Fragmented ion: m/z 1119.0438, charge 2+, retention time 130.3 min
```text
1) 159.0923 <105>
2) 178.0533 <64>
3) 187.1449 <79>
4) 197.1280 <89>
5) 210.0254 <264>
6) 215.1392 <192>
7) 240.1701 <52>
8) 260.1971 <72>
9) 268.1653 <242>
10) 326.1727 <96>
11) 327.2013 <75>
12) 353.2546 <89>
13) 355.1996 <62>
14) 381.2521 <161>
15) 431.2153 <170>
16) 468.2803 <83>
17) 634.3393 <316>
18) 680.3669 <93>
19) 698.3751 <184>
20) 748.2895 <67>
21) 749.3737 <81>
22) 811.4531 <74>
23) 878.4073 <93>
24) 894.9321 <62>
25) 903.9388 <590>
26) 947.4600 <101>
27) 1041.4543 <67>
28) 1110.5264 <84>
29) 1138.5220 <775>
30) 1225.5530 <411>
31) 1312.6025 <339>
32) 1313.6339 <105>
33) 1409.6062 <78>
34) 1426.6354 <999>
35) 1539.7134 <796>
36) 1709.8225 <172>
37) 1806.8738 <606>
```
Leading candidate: LTESPGLINSSPYEDGWMIK
ID confidence: 0.99
Competing matches: n/a
PTMs: none | Elemental formula: C100H153N23O33S | Monoisotopic mass: 2236.0722 Da | Bonds covered: 13 of 19 | Residues whose order the peaks leave open: L1-T2, G6-L7, P12-Y13, G16-M18, I19-K20
Marked peaks: y2+ = 260.1971, y5+ = 634.3393, y6+ = 749.3737, y7+ = 878.4073, y9+ = 1138.5220, y10+ = 1225.5530, y11+ = 1312.6025, y12+ = 1426.6354, y13+ = 1539.7134, y15+ = 1709.8225, y16+ = 1806.8738, y16++ = 903.9388, y17++ = 947.4600, b2+ = 215.1392, b4+ = 431.2153, b7+ = 698.3751, b8+ = 811.4531, y12-NH3+ = 1409.6062, y16-H2O++ = 894.9321, b2-H2O+ = 197.1280, b3-H2O+ = 326.1727, b7-H2O+ = 680.3669, a2+ = 187.1449, parent-NH3++ = 1110.5264, internal-PGL = 268.1653, internal-SPGL = 355.1996, internal-PGLI = 381.2521, internal-PYEDGW = 748.2895, Imm-W = 159.0923

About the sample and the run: The sample material stems from Arabidopsis thaliana. Protease used: trypsin. The instrument used was Q Exactive.